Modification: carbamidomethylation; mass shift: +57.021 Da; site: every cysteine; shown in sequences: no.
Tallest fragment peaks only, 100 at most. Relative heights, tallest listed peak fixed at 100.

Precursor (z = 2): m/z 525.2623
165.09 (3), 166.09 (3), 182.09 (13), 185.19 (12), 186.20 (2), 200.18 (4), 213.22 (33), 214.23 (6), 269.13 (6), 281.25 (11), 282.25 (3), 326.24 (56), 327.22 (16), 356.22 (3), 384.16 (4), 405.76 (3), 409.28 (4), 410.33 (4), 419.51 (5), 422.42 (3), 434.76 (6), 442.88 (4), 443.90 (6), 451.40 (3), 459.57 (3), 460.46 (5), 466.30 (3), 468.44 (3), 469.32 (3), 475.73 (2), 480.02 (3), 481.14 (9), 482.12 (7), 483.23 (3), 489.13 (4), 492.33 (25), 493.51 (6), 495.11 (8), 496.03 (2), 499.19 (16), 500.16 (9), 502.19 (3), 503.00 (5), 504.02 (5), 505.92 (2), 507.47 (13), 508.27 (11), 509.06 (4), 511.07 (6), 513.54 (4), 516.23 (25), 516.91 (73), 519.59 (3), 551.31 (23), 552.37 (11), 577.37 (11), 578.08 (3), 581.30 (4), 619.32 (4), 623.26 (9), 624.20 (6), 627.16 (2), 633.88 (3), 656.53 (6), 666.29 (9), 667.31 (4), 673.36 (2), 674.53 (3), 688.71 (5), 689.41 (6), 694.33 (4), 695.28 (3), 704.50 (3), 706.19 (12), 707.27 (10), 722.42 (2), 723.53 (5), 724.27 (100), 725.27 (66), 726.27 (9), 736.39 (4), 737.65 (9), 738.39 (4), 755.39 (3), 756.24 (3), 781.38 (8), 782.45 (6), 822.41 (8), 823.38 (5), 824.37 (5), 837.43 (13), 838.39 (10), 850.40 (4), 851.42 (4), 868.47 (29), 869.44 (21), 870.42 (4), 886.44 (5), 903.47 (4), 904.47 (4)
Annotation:
182.09 → y(1)
185.19 → a(2)
213.22 → b(2)
269.13 → y(2)
326.24 → b(3)
384.16 → y(3)
481.14 → y(4)-H2O
499.19 → y(4)
516.23 → precursor-H2O²⁺
551.31 → b(5)
552.37 → b(5) M+1
627.16 → y(5)
666.29 → b(6)
667.31 → b(6) M+1
724.27 → y(6)
781.38 → b(7)
837.43 → y(7)
850.40 → b(8)-H2O
851.42 → b(8)-NH3
868.47 → b(8)
Proposed sequence: VLLPQDDSY
P(correct): 99%
Other candidates: n/a
Chemical formula: C47H72N10O17 | Theoretical neutral mass: 1048.5077 Da | Precursor error: +2.2 ppm | Intensity explained: 40% | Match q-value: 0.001 | Protein: Atrial natriuretic peptide receptor 3 (NPR3, P17342) | Precursor neutral mass: 1048.510 Da

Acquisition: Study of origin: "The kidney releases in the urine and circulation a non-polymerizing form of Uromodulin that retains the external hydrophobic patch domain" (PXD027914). Derived from Homo sapiens. Sample details: method: Orbitrap Fusion Lumos, chymotrypsin digest, CID. The enzyme used for digestion was chymotrypsin. The fragments were produced by CID. Fragment masses are of low resolution, good to about 0.5 m/z.